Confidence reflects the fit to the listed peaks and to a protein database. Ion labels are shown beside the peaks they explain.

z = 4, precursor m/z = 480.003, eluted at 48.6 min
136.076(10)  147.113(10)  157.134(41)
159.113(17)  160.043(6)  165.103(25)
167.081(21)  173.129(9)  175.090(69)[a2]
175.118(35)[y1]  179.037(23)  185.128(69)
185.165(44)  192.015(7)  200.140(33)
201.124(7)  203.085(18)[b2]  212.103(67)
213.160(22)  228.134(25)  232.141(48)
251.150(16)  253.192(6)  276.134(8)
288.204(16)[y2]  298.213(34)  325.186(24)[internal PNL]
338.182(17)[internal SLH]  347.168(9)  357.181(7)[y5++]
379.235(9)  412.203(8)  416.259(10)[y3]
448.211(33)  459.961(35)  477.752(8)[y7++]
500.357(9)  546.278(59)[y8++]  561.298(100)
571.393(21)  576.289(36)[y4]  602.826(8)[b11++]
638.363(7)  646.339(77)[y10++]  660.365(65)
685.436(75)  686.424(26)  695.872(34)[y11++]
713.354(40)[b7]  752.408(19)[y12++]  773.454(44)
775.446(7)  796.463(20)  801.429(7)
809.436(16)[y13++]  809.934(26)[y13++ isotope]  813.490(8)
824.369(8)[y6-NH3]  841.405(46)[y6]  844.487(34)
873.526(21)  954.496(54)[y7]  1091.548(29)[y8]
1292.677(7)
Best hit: AMPNLVSLHLQHC[Carbamidomethyl]QIR, probability 0.99
PTMs: carbamidomethylation on C13 | Explained intensity: 37% | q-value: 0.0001 | Precursor neutral mass: 1915.983 Da | Residues whose order the peaks leave open: A1-M2

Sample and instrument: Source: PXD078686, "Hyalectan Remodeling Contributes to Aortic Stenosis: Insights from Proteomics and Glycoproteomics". The analysed material came from Homo sapiens. Sample conditions: material: aortic valve leaflet; extract: 4 M guanidine hydrochloride extract (core matrisome), deglycosylated. Protein digestion was performed with trypsin. Spectra were recorded on Q Exactive HF using HCD fragmentation.